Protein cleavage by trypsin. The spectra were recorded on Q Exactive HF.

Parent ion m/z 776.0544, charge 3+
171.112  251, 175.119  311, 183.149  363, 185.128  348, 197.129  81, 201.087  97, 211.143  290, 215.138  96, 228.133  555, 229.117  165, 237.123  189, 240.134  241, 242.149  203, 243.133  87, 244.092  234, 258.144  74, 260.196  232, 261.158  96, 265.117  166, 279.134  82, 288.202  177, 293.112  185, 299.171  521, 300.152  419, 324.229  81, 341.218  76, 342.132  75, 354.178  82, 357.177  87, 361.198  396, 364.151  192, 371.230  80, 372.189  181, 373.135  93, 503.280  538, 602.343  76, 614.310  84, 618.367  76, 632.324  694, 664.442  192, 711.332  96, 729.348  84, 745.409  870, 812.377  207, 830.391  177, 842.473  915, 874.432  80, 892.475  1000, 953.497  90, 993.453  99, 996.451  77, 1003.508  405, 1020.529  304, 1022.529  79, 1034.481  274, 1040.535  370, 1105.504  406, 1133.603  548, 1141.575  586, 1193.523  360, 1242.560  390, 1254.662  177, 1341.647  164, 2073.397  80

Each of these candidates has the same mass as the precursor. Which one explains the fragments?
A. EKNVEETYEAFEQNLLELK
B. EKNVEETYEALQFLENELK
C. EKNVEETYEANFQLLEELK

Candidate B.

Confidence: 99%
Peak assignments: 240.13 -> b2-H2O+, 258.14 -> b2+, 260.20 -> y2+, 354.18 -> b3-H2O+, 357.18 -> int(LEN), 364.15 -> int(YEA), 371.23 -> y3-H2O+, 372.19 -> b3+, 373.14 -> int(ENE), 503.28 -> y4+, 614.31 -> y5-H2O+, 632.32 -> y5+, 711.33 -> b6-H2O+, 729.35 -> b6+, 745.41 -> y6+, 812.38 -> b7-H2O+, 830.39 -> b7+, 892.48 -> y7+, 993.45 -> b8+, 1003.51 -> y8-NH3+, 1020.53 -> y8+, 1133.60 -> y9+, 1193.52 -> b10+
Likely interfering peptide: GIQITSGFFQIWR/2 at m/z 776.92, with 171.11 -> b2+, 175.12 -> y1+, 299.17 -> b3+, 361.20 -> y2+, 602.34 -> y4+, 953.50 -> y7+, 1040.54 -> y8+, 1141.58 -> y9+, 1254.66 -> y10+